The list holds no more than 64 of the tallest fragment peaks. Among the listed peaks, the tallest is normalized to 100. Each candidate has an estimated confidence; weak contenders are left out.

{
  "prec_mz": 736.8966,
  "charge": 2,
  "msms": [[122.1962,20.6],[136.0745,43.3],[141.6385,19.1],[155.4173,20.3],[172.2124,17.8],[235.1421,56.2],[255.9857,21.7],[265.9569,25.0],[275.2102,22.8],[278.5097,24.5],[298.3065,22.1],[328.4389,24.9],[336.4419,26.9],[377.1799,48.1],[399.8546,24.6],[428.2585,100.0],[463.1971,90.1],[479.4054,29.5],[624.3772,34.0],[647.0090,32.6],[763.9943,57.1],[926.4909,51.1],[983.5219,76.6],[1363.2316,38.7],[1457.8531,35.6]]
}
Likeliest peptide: VYNLGNTSPVPVGR, probability 90%
Modified residues: none
Formula: C65H105N19O20
Mass error: +0.2 ppm
Explained intensity: 43%
Bond coverage: 5 of 13
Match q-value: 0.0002
Protein match: UDP-glucuronate 4-epimerase 6 (GAE6, Q9LIS3)
Location: 367-380
Neutral mass: 1471.779 Da
Annotation: 136.07: imm. Y | 235.14: a2 | 377.18: b3 | 428.26: y4 | 624.38: y6 | 926.49: y9 | 983.52: y10

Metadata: The sample derives from Arabidopsis thaliana. Recorded for this sample: strain: Col-0; extract: anti-YFP co-immunoprecipitate. The peptides come from proteins digested with trypsin. Instrument used: Q Exactive. Peaks come from MaxQuant's processed lists, in which most multiply charged fragments are given as 1+.